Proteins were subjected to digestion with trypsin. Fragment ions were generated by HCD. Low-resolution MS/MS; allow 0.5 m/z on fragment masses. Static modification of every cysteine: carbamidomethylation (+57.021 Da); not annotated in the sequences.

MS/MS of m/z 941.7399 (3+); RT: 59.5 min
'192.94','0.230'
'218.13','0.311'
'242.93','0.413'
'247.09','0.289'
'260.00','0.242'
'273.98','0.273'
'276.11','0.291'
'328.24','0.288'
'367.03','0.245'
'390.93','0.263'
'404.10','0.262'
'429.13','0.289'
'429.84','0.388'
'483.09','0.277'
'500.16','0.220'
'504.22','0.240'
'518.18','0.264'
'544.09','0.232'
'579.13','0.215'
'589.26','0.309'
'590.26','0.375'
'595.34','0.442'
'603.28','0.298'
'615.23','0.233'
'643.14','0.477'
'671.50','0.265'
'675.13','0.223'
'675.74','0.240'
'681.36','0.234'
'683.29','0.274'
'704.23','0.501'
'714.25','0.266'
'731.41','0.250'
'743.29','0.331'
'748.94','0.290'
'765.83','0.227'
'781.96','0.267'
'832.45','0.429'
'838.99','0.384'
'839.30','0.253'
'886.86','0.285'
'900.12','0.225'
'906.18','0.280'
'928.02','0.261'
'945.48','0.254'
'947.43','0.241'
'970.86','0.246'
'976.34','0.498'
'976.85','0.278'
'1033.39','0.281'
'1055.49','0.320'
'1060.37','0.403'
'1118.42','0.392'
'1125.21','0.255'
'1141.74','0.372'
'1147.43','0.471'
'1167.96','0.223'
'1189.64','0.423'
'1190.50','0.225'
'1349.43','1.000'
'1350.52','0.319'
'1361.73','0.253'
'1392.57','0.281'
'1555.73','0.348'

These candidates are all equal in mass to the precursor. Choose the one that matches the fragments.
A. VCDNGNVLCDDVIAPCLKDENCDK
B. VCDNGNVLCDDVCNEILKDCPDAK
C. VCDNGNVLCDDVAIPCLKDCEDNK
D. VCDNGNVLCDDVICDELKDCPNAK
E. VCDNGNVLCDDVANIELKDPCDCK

D

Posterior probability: 99%
Fragment matches: 218.13 (y2) | 260.00 (b2) | 429.13 (y4) | 518.18 (a5) | 589.26 (y5) | 595.34 (y10^2) | 681.36 (b12^2) | 704.23 (y6) | 832.45 (y7) | 838.99 (y14^2) | 945.48 (y8) | 976.34 (y16^2) | 1033.39 (y17^2) | 1060.37 (b18^2) | 1118.42 (b19^2) | 1147.43 (b10) | 1167.96 (y20^2) | 1189.64 (y10) | 1190.50 (y10 M+1) | 1349.43 (y11) | 1350.52 (y11 M+1)